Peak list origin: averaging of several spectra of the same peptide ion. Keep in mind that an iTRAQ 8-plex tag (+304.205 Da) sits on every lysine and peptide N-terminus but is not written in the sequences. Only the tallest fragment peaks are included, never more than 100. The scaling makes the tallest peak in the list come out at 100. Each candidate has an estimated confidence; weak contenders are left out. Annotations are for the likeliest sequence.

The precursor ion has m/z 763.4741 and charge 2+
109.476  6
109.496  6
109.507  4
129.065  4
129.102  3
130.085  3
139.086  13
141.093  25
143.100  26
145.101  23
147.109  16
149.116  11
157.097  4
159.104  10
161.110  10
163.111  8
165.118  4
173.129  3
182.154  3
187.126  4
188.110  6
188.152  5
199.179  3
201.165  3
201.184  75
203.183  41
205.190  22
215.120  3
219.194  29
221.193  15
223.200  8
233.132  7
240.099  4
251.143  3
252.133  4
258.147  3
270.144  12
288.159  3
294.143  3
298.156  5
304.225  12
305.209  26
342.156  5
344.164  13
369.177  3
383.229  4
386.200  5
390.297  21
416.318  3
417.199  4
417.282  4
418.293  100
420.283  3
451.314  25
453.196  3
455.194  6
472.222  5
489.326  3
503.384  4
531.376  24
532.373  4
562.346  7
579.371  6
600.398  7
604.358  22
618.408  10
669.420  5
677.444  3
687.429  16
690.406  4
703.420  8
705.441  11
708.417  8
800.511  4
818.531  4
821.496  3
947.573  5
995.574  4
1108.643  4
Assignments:
451.314,y1 +K
579.371,y2 +Q
708.417,y3 +E
821.496,y4 +I
1108.643,y7 +ISS
418.293,b1 +I
531.376,b2 +I
618.408,b3 +S
705.441,b4 +S
818.531,b5 +I
947.573,b6 +E
562.346,y2-NH3
690.406,y3-H2O
600.398,b3-H2O
687.429,b4-H2O
800.511,b5-H2O
390.297,a1
503.384,a2
677.444,a4
417.199,internal SSIE
305.209,cleaved tag
532.373,b2 isotope
Sequences that fit:
#1 IISSIEQK (65%)
#2 ILSSIEQK (35%)

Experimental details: organism=Arabidopsis thaliana. MS/MS fragmentation: HCD.